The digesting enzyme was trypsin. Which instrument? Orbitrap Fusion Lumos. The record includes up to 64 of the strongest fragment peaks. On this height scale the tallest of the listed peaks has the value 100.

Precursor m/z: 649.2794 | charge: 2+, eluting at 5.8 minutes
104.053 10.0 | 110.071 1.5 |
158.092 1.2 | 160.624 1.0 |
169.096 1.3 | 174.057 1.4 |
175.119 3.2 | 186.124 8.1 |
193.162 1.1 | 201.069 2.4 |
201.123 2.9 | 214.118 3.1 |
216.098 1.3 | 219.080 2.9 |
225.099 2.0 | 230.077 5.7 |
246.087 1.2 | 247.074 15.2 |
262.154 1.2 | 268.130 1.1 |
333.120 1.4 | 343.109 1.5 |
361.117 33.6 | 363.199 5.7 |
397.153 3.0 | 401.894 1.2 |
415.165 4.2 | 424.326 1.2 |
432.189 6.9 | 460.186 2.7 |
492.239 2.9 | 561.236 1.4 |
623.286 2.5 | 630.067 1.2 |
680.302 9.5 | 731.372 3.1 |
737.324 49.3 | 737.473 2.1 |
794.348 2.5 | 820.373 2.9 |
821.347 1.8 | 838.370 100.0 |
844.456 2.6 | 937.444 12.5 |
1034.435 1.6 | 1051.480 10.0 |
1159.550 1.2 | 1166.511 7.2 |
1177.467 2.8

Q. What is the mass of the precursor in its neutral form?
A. The neutral mass is 1296.544 Da, from (m/z − 1.00728) × 2.

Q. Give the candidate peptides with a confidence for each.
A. MDNVTGGMETSR
Estimated confidence: 99%

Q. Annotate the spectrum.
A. 104.053: immonium M, 158.092: y1-17, 175.119: y1, 186.124: NV-28 internal, 201.123: VT internal, 214.118: NV internal, 216.098: TGG internal, 219.080: a2, 230.077: DN internal, 247.074: b2, 262.154: y2, 333.120: a3, 343.109: b3-18, 361.117: b3, 363.199: y3, 432.189: a4, 460.186: b4, 492.239: y4, 561.236: b5, 623.286: y5, 680.302: y6, 737.324: y7, 820.373: y8-18, 821.347: y8-17, 838.370: y8, 937.444: y9, 1051.480: y10, 1166.511: y11

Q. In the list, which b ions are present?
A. b2, b3, b4 and b5.

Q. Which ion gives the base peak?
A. The ion y8 accounts for m/z 838.370: the last 8 residues (TGGMETSR), charge 1+.

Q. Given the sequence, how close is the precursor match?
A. The calculated m/z is 649.2792, so the error is +0.3 ppm.